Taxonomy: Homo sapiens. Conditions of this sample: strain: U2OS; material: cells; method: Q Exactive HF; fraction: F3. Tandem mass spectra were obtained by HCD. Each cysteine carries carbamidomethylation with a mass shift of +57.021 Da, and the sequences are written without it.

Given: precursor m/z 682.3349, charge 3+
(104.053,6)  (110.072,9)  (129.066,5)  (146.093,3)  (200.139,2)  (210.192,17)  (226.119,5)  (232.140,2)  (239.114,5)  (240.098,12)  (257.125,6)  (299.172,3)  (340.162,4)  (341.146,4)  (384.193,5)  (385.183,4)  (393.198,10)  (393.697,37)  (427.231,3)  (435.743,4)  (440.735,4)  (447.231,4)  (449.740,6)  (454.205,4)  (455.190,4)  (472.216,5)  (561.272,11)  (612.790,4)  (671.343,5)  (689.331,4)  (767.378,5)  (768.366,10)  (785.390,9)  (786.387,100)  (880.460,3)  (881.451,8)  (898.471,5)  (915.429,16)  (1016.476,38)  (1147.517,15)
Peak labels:
m/z 232.140: y2 +GR
m/z 447.231: y4 +SQ
m/z 561.272: y5 +N
m/z 689.331: y6 +Q
m/z 786.387: y7 +P
m/z 393.697: y7 2+
m/z 915.429: y8 +E
m/z 1016.476: y9 +T
m/z 1147.517: y10 +M
m/z 385.183: y7-NH3 2+
m/z 200.139: KA internal
m/z 226.119: PQ internal
m/z 299.172: ANI internal
m/z 340.162: PQN internal
m/z 104.053: immonium M
Top hit: [Acetyl]-SWRKANIMTEPQNSQGR (prob. 99%)
Mods: acetylation on the N-terminus | Molecular formula: C85H137N29O28S | Error: -3.9 ppm | Bond coverage: 8 of 16 | Taxon: Homo sapiens | Neutral mass: 2043.983 Da